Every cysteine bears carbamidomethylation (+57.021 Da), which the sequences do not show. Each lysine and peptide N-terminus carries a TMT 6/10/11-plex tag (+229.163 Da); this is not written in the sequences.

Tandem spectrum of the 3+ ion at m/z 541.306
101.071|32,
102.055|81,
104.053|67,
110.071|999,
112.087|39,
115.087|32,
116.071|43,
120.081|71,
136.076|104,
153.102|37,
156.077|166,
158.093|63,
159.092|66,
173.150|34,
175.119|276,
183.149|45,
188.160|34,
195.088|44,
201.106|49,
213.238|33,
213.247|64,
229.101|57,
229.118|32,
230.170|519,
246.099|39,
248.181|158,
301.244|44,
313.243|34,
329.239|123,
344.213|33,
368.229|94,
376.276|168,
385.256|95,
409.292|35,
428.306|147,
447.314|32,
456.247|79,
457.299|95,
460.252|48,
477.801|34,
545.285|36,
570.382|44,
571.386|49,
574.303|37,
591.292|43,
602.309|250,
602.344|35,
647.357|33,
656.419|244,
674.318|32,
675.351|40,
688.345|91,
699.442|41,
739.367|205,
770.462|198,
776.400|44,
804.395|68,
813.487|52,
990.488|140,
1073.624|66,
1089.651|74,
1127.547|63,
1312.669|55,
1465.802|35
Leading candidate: VVLDNIHGCPLR - very high
Modifications: only the fixed ones
Molecular formula: C68[13C]4H121N20[15N]O19S
Theoretical neutral mass: 1620.8973 Da
Share of listed intensity explained: 56%
Bond coverage: 9 of 11
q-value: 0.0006
Protein: FAST kinase domain-containing protein 2, mitochondrial (FASTKD2, Q9NYY8)
Annotated peaks:
ion	m/z
imm. H	110.071
imm. R-NH3	112.087
y1-NH3+	158.093
y1+	175.119
internal HG	195.088
internal LD	229.118
tag ion	230.170
a1+	301.244
b1+	329.239
y3-NH3+	368.229
y3+	385.256
b2+	428.306
internal LDNI	456.247
y4+	545.285
y5+	602.309
b4+	656.419
y6+	739.367
b5+	770.462

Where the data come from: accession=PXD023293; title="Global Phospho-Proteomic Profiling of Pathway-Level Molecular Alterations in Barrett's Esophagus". Organism of origin: Homo sapiens. Sample details: material: esophageal biopsy; multiplexed: Barrett's esophagus, paired adjacent normal and non-Barrett's control biopsies. Protein digestion was performed with trypsin. Acquired on Q Exactive HF-X. Fragment peaks have been charge-reduced to 1+ wherever their charge could be determined.